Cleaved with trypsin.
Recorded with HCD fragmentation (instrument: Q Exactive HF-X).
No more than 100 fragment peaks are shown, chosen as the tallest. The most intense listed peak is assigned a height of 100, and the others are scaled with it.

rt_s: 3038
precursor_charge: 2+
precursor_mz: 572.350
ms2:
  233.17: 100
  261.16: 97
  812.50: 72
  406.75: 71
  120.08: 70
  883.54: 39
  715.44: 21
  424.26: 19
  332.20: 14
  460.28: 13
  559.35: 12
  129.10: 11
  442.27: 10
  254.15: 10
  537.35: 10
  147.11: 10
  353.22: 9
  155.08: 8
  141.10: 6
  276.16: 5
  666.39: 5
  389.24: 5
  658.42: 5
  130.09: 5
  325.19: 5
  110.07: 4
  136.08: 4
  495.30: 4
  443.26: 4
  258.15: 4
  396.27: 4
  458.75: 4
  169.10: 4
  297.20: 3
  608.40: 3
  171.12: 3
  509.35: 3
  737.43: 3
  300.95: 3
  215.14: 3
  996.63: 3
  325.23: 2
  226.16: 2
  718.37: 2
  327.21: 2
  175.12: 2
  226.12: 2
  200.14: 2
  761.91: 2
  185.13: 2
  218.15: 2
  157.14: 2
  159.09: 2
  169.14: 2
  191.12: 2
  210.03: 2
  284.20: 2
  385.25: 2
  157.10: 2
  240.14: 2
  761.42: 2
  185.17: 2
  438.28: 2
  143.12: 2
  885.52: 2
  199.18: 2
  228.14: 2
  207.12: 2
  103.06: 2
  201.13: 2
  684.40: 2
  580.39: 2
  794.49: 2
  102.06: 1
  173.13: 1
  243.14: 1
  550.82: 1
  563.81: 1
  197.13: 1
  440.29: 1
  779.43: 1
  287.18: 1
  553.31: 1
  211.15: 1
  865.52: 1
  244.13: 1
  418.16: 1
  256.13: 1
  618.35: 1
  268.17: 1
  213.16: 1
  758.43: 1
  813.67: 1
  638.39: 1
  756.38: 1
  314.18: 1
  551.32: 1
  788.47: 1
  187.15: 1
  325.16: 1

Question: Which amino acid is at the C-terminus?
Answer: That is lysine (K).

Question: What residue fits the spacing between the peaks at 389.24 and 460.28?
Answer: Peak-to-peak difference 71.04; matches alanine (A), residue mass 71.04.

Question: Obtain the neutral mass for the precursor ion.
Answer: M = (m/z − 1.00728) × 2 = 1142.685 Da.

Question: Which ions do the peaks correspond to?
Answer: y1+ +K at 147.11, y2+ +E at 276.16, y3+ +I at 389.24, y4+ +A at 460.28, y5+ +V at 559.35, y6+ +V at 658.42, y7+ +G at 715.44, y8+ +P at 812.50, y8++ at 406.75, y9+ +A at 883.54, y9++ at 442.27, y10+ +L at 996.63, b2+ +FL at 261.16, b3+ +A at 332.20, y1-H2O+ at 129.10, y1-NH3+ at 130.09, y2-H2O+ at 258.15, y8-H2O+ at 794.49, y9-H2O+ at 865.52, a2+ at 233.17, internal AP-CO at 141.10, internal VA-CO at 143.12, internal PG at 155.08, internal GV at 157.10, internal LA-CO at 157.14, internal AP at 169.10, internal VA at 171.12, internal LA at 185.13, internal IE-CO at 215.14, internal APG at 226.12, internal IE at 243.14, internal PGV at 254.15, internal VAI at 284.20, internal AIE at 314.18, internal APGV at 325.19, internal GVVA at 327.21, internal PGVV at 353.22, internal PGVVA at 424.26, internal PGVVAI at 537.35, Imm-E at 102.06, Imm-F at 120.08

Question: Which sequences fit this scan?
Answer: FLAPGVVAIEK, 99%

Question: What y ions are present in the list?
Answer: y1, y2, y3, y4, y5, y6, y7, y8, y9 and y10.

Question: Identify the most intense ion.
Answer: The peak at m/z 233.17 is assigned to a2+, which represents the first 2 residues (FL), charge 1+, minus CO.